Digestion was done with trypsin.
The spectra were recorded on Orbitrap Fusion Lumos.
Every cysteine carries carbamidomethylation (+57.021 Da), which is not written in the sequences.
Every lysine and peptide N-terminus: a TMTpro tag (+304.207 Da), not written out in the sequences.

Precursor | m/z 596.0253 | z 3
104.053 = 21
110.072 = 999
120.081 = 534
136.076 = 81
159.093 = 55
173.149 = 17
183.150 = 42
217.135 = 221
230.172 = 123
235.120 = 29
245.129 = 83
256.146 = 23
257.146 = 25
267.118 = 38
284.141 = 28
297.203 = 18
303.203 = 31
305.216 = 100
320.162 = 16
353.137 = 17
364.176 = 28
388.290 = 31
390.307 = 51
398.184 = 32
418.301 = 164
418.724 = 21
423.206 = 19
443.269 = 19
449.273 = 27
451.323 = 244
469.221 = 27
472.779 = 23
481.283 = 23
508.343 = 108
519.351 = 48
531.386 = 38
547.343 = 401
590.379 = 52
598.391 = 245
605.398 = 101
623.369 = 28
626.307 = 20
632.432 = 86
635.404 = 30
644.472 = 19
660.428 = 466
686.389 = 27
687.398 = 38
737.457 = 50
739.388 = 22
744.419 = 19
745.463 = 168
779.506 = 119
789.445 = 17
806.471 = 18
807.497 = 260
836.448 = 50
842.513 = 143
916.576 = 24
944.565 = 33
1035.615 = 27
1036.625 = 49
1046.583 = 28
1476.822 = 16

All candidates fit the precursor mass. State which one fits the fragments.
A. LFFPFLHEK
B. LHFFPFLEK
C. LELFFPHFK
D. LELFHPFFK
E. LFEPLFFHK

Choose D, LELFHPFFK. How many b and y ions does each candidate match? 2 for A, 2 for B, 6 for C, 10 for D and 2 for E.

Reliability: 99%
Assignments:
imm. H: 110.072
imm. F: 120.081
internal PF-CO: 217.135
internal HP: 235.120
internal PF: 245.129
whole tag: 305.216
a1: 390.307
b1: 418.301
y1: 451.323
b5++: 472.779
a2: 519.351
b2: 547.343
y2: 598.391
a3: 632.432
b3: 660.428
y3: 745.463
a4: 779.506
b4: 807.497
y4: 842.513
b5: 944.565